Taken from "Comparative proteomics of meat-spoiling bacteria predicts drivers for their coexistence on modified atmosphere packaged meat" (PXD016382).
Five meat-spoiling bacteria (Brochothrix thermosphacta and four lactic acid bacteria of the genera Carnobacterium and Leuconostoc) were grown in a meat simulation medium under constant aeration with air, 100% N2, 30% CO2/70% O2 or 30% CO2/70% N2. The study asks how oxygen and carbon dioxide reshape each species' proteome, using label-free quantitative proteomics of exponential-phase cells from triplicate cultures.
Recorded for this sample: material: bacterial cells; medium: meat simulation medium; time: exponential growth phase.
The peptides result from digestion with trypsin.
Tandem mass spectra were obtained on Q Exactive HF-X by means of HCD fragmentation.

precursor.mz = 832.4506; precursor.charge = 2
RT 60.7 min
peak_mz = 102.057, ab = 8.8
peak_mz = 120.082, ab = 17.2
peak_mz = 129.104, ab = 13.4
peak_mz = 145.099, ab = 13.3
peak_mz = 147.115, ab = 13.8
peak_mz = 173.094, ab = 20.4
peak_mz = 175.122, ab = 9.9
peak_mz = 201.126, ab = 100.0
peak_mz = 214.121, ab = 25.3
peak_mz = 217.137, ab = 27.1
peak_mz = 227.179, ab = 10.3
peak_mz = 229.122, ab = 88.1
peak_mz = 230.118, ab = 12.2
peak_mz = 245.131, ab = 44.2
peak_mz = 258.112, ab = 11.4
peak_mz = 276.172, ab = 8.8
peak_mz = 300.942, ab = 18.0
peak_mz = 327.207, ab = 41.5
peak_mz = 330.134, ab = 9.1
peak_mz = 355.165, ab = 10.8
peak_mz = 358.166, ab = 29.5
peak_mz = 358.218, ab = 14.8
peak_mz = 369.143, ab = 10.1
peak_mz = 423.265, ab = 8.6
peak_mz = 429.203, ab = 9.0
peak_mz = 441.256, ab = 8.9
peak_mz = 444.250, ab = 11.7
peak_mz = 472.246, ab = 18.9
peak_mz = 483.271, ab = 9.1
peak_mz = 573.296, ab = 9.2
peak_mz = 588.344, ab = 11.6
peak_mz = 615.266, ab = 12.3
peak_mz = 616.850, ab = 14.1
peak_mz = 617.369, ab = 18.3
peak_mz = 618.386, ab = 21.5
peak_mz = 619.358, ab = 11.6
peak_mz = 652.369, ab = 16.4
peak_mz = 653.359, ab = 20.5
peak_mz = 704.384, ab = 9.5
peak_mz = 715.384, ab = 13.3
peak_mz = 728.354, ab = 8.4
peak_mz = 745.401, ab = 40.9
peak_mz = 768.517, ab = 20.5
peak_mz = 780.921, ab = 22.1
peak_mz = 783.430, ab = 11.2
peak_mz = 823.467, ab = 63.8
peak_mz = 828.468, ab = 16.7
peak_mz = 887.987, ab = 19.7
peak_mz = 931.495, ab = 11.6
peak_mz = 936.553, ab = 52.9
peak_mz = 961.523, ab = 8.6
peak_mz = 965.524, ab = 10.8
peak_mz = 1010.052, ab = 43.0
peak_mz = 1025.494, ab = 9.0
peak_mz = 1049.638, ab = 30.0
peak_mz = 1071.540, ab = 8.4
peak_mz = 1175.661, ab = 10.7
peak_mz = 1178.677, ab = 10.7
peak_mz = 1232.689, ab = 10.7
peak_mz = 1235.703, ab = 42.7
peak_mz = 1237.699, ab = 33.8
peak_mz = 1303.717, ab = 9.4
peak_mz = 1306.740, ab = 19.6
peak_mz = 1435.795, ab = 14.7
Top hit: VEEAGEILGLTEYLK, very likely, 90%
Calculated mass: 1662.8716 Da
Precursor error: +9.0 ppm
Intensity explained: 43%
Backbone bonds with an ion: 10 of 14
Source protein: Sn-glycerol-3-phosphate ABC transporter ATP-binding protein UgpC (ugpC, A0AAW9JZV2)
Position in protein: 116-130
Protein's organism: Carnobacterium maltaromaticum
Order not fixed by the main ion series: V1-E2, G9-L10, T11-E12, Y13-L14
Matched peaks: Imm-E 102.06, y1-H2O 129.10, y1 147.12, a2 201.13, b2 229.12, EAG internal 258.11, EEA internal 330.13, b3 358.17, y3 423.27, b4 429.20, b6 615.27, y5 653.36, b7 728.35, y7 823.47, y8 936.55, y9 1049.64, y10 1178.68, y11 1235.70, y12 1306.74, y13 1435.80